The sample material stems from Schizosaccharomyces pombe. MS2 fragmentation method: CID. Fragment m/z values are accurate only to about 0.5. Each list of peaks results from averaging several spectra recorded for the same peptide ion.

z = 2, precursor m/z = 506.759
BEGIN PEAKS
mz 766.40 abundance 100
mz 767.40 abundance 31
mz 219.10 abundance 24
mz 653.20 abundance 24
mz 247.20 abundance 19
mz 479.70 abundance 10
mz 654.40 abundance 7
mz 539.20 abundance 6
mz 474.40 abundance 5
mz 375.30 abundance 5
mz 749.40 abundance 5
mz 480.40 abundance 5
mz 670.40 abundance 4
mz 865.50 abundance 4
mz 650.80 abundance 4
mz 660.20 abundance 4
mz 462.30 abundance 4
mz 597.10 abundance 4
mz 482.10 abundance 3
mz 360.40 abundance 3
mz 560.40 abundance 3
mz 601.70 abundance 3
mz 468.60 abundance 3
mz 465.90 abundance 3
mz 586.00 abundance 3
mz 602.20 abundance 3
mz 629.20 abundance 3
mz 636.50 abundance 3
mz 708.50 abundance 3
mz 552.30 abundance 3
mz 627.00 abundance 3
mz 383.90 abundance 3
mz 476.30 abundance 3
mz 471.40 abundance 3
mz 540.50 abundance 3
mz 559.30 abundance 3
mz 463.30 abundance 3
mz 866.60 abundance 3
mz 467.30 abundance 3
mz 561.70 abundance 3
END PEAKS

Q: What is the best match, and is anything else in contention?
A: FVLNGYGDK 99%

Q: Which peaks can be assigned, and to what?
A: {"766.40": "y7", "767.40": "y7 isotope", "219.10": "a2", "653.20": "y6", "247.20": "b2", "539.20": "y5", "474.40": "b4", "749.40": "y7-NH3", "865.50": "y8", "360.40": "b3"}

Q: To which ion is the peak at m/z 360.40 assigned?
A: m/z 360.40 is due to b3, that is, the first 3 residues (FVL), charge 1+.

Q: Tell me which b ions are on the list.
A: b2, b3 and b4.

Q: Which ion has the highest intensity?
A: m/z 766.40 = y7; the last 7 residues (LNGYGDK), charge 1+.